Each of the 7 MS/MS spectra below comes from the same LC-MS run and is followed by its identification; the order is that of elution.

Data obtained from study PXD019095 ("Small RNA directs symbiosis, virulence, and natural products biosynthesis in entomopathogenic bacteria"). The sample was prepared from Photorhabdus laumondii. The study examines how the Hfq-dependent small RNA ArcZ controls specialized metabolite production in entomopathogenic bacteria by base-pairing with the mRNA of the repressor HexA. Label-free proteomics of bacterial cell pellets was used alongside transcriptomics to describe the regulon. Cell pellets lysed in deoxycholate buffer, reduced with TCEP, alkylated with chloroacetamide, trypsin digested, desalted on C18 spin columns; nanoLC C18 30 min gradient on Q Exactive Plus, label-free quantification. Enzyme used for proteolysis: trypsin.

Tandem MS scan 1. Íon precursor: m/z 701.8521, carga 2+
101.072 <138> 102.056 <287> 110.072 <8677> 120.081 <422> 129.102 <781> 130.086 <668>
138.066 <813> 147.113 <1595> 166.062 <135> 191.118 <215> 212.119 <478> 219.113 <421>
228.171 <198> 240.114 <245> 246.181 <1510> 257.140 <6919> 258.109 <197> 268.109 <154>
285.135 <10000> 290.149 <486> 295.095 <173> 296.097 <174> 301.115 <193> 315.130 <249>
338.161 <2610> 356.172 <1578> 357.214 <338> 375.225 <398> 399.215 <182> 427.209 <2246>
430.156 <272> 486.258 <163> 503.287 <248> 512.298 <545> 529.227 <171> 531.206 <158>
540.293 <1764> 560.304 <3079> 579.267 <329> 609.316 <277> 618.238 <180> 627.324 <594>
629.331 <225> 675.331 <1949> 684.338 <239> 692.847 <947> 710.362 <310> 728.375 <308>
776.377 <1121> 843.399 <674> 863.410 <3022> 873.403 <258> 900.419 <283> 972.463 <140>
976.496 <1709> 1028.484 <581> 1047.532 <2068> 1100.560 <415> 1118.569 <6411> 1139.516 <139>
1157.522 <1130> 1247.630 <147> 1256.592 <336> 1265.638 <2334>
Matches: {"HFAALSTN[Deamidated]GQEVK": "99%"}
Share of listed intensity explained: 92%
Protein match: Glucose-6-phosphate isomerase (pgi, Q7MZB4)
Annotated peaks: 147.113 = y1; 246.181 = y2; 375.225 = y3; 503.287 = y4; 560.304 = y5; 675.331 = y6; 776.377 = y7; 863.410 = y8; 976.496 = y9; 1047.532 = y10; 1118.569 = y11; 1265.638 = y12; 285.135 = b2; 356.172 = b3; 427.209 = b4; 540.293 = b5; 627.324 = b6; 728.375 = b7; 843.399 = b8; 900.419 = b9; 1028.484 = b10; 1157.522 = b11; 579.267 = b11 2+; 1256.592 = b12; 129.102 = y1-H2O; 130.086 = y1-NH3; 228.171 = y2-H2O; 357.214 = y3-H2O; 486.258 = y4-NH3; 1100.560 = y11-H2O; 1247.630 = y12-H2O; 609.316 = b6-H2O; 710.362 = b7-H2O; 1139.516 = b11-H2O; 257.140 = a2; 399.215 = a4; 512.298 = a5; 692.847 = p-H2O 2+; 191.118 = FA-CO internal; 219.113 = FA internal; 258.109 = QE internal; 290.149 = FAA internal; 301.115 = N[Deamidated]GQ internal; 315.130 = GQE internal; 430.156 = N[Deamidated]GQE internal; 101.072 = immonium Q; 102.056 = immonium E; 110.072 = immonium H; 120.081 = immonium F

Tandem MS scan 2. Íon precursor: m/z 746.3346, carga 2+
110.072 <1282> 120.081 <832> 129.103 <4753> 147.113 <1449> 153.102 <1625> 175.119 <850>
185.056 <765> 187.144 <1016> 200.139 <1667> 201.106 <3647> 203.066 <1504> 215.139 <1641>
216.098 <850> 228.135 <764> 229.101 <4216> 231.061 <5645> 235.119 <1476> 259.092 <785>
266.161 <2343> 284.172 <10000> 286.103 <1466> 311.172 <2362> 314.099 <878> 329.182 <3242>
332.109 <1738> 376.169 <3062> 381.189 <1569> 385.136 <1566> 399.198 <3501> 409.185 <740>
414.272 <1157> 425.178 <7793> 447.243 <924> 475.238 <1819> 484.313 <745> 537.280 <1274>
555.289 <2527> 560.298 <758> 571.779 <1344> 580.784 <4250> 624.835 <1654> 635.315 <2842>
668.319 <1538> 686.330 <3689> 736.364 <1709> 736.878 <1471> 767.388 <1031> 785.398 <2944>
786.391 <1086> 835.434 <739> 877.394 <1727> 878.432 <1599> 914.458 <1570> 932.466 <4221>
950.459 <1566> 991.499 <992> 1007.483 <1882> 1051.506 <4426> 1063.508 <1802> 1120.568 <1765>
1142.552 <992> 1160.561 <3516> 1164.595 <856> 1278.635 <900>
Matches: {"DDTPMFVMGVN[Deamidated]HK": "99%"}
Share of listed intensity explained: 48%
Protein match: Glyceraldehyde-3-phosphate dehydrogenase (gapA, A0A6L9JG18)
Annotated peaks: 147.113 = y1; 284.172 = y2; 399.198 = y3; 555.289 = y5; 686.330 = y6; 785.398 = y7; 932.466 = y8; 1063.508 = y9; 1160.561 = y10; 580.784 = y10 2+; 231.061 = b2; 332.109 = b3; 129.103 = y1-H2O; 266.161 = y2-H2O; 381.189 = y3-H2O; 314.099 = b3-H2O; 203.066 = a2; 376.169 = PMF internal; 409.185 = GVN[Deamidated]H internal; 475.238 = PMFV internal; 110.072 = immonium H; 120.081 = immonium F; 786.391 = y7 13C

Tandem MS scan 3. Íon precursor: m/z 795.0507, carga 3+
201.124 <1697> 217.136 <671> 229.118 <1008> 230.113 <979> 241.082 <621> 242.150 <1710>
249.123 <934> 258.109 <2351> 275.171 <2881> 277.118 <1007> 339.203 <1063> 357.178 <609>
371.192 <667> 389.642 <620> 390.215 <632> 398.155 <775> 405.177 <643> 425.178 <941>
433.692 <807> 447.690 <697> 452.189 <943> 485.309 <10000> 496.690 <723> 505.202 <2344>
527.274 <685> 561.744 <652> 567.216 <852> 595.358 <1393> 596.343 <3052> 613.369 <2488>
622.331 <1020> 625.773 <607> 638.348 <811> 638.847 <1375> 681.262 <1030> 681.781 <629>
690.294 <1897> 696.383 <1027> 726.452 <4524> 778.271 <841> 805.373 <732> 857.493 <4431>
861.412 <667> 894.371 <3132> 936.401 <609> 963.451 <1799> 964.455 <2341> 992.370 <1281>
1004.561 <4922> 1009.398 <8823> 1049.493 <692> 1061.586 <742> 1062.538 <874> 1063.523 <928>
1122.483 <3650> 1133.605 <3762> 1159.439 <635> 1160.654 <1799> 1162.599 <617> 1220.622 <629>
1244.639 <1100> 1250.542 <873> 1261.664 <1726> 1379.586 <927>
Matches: {"GGEHADNNVDIQEFMIQPIGAK": "99%"}
Share of listed intensity explained: 79%
Protein match: Enolase (eno, Q7N835)
Annotated peaks: 275.171 = y3; 485.309 = y5; 613.369 = y6; 726.452 = y7; 857.493 = y8; 1004.561 = y9; 1133.605 = y10; 1261.664 = y11; 452.189 = b5; 567.216 = b6; 681.262 = b7; 398.155 = b8 2+; 894.371 = b9; 447.690 = b9 2+; 1009.398 = b10; 505.202 = b10 2+; 1122.483 = b11; 561.744 = b11 2+; 1250.542 = b12; 625.773 = b12 2+; 1379.586 = b13; 690.294 = b13 2+; 201.124 = y2-NH3; 596.343 = y6-NH3; 1244.639 = y11-NH3; 622.331 = y11-H2O 2+; 778.271 = b8-NH3; 389.642 = b8-NH3 2+; 992.370 = b10-NH3; 496.690 = b10-NH3 2+; 681.781 = b13-NH3 2+; 229.118 = DI internal; 230.113 = QE-CO internal; 242.150 = IQ internal; 249.123 = EF-CO internal; 258.109 = QE internal; 277.118 = EF internal; 339.203 = IQP internal; 357.178 = DIQ internal; 371.192 = IQE internal; 405.177 = QEF internal

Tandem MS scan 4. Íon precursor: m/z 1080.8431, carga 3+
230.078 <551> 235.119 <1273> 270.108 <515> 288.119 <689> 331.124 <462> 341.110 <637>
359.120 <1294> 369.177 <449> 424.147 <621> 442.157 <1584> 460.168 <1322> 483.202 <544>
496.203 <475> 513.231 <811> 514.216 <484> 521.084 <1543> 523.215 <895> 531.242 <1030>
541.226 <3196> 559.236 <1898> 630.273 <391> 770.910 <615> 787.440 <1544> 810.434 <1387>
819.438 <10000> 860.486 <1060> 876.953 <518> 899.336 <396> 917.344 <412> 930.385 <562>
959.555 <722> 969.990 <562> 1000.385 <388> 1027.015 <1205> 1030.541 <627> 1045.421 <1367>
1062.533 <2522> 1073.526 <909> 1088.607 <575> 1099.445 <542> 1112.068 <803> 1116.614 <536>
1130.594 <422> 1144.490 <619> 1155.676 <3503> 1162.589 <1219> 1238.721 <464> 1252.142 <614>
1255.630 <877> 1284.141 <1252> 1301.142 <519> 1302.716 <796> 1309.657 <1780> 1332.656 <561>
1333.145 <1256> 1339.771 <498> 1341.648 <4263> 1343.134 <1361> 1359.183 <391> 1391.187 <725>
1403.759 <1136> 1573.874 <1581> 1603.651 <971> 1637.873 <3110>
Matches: {"GDGETVN[Deamidated]GGETVANWDPHTM[Oxidation]PVVSEVSGIIR": "99%"}
Share of listed intensity explained: 83%
Protein match: DNA-directed RNA polymerase subunit beta' (rpoC, Q7N9A3)
Annotated peaks: 860.486 = y8; 959.555 = y9; 1155.676 = y11; 1302.716 = y12; 1403.759 = y13; 770.910 = y14 2+; 1637.873 = y15; 819.438 = y15 2+; 876.953 = y16 2+; 969.990 = y17 2+; 1027.015 = y18 2+; 1062.533 = y19 2+; 1112.068 = y20 2+; 1162.589 = y21 2+; 1255.630 = y23 2+; 1284.141 = y24 2+; 1341.648 = y25 2+; 1391.187 = y26 2+; 230.078 = b3; 359.120 = b4; 460.168 = b5; 559.236 = b6; 917.344 = b10; 1603.651 = b16; 1238.721 = y12-CH4SO; 1339.771 = y13-CH4SO; 1573.874 = y15-CH4SO; 787.440 = y15-CH4SO 2+; 810.434 = y15-H2O 2+; 1030.541 = y19-CH4SO 2+; 1130.594 = y21-CH4SO 2+; 1252.142 = y24-CH4SO 2+; 1309.657 = y25-CH4SO 2+; 1333.145 = y25-NH3 2+; 1359.183 = y26-CH4SO 2+; 341.110 = b4-H2O; 442.157 = b5-H2O; 541.226 = b6-H2O; 899.336 = b10-H2O; 1000.385 = b11-H2O; 331.124 = a4; 531.242 = a6; 235.119 = PH internal; 270.108 = GET-H2O internal; 288.119 = GET internal; 483.202 = PHTM[Oxidation] internal

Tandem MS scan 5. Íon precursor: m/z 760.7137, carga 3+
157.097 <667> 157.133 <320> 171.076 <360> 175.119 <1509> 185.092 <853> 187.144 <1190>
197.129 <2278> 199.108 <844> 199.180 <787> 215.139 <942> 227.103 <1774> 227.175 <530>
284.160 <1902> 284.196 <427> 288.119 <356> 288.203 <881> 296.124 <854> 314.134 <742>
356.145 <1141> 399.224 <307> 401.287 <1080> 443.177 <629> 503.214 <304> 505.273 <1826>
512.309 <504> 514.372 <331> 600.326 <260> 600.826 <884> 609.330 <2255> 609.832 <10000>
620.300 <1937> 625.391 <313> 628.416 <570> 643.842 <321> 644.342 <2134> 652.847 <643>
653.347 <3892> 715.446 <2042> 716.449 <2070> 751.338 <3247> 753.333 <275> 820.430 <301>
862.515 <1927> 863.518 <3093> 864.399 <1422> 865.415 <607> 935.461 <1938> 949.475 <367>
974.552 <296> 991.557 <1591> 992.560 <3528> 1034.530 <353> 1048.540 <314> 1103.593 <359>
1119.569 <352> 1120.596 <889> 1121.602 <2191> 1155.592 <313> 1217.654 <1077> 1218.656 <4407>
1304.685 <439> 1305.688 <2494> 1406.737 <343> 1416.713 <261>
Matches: {"IIGIDLGTTN[Deamidated]SC[Carbamidomethyl]VAIMDGTTAR": "90%"}
Share of listed intensity explained: 16%
Protein match: Chaperone protein DnaK (dnaK, Q7N8Y4)
Annotated peaks: 175.119 = y1; 505.273 = y5; 620.300 = y6; 751.338 = y7; 935.461 = y9; 1034.530 = y10; 227.175 = b2; 284.196 = b3; 512.309 = b5; 625.391 = b6; 1416.713 = b14; 199.180 = a2

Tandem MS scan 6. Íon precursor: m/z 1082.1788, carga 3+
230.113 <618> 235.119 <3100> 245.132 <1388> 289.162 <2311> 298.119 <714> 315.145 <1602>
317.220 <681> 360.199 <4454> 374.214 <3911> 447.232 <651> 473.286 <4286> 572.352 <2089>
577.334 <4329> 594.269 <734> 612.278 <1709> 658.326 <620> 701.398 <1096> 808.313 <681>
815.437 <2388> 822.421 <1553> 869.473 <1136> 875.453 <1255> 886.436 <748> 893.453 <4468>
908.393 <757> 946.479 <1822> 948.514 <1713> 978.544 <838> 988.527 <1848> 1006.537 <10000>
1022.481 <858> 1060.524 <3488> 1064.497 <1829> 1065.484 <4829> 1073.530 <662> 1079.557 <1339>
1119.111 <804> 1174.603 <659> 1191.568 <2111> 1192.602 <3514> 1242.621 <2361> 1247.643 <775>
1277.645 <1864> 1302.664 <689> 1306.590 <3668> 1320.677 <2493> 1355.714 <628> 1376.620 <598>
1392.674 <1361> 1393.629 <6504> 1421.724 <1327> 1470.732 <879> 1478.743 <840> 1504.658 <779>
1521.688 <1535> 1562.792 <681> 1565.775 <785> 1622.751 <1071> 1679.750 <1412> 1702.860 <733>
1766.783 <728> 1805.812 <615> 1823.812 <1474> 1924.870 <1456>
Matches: {"HPTEFPLAIWQTGSGTQSN[Deamidated]MNMNEVLANR": "99%"}
Share of listed intensity explained: 67%
Protein match: Fumarate hydratase class II (fumC, Q7N4H8)
Annotated peaks: 289.162 = y2; 360.199 = y3; 473.286 = y4; 572.352 = y5; 701.398 = y6; 815.437 = y7; 946.479 = y8; 1060.524 = y9; 1191.568 = y10; 1306.590 = y11; 1393.629 = y12; 1521.688 = y13; 1679.750 = y15; 1766.783 = y16; 1823.812 = y17; 1924.870 = y18; 235.119 = b2; 612.278 = b5; 822.421 = b7; 893.453 = b8; 447.232 = b8 2+; 1006.537 = b9; 1320.677 = b11; 1421.724 = b12; 1478.743 = b13; 1565.775 = b14; 1504.658 = y13-NH3; 1805.812 = y17-H2O; 594.269 = b5-H2O; 875.453 = b8-H2O; 988.527 = b9-H2O; 1174.603 = b10-H2O; 1302.664 = b11-H2O; 978.544 = a9; 1622.751 = p 2+; 230.113 = QT internal; 245.132 = FP internal; 315.145 = WQ internal

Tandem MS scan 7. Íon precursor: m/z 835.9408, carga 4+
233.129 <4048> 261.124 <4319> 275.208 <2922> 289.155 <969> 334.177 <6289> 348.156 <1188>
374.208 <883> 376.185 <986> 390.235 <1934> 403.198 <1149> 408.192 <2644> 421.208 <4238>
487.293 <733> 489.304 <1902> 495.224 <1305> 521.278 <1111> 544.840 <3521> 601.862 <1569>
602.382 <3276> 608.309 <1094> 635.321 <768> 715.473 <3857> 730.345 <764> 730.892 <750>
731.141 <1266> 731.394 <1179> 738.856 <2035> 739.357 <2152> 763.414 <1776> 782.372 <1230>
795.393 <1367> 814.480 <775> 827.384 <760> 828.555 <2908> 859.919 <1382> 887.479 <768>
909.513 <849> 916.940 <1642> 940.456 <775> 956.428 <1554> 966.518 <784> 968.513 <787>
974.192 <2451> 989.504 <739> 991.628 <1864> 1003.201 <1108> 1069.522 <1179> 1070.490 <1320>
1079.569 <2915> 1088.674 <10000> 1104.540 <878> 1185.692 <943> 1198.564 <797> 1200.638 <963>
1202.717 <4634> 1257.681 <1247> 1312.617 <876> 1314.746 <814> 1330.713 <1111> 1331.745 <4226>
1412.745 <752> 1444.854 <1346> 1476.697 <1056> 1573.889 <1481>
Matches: {"GYLSPYFINKPEN[Deamidated]GSVELENPYILLVDKK": "95%"}
Share of listed intensity explained: 71%
Protein match: Chaperonin GroEL (groEL, Q7MAZ7)
Annotated peaks: 275.208 = y2; 390.235 = y3; 489.304 = y4; 602.382 = y5; 715.473 = y6; 828.555 = y7; 991.628 = y8; 1088.674 = y9; 544.840 = y9 2+; 1202.717 = y10; 601.862 = y10 2+; 1444.854 = y12; 1573.889 = y13; 966.518 = y17 2+; 1079.569 = y19 2+; 1200.638 = y21 2+; 1330.713 = y23 2+; 887.479 = y23 3+; 974.192 = y25 3+; 1003.201 = y26 3+; 334.177 = b3; 421.208 = b4; 1185.692 = y10-NH3; 403.198 = b4-H2O; 782.372 = b14-H2O 2+; 233.129 = PY-CO internal; 261.124 = PY internal; 348.156 = SPY internal; 374.208 = PYI internal; 408.192 = PYF internal; 487.293 = PYIL internal; 495.224 = SPYF internal; 521.278 = PYFI internal; 635.321 = PYFIN internal; 763.414 = PYFINK internal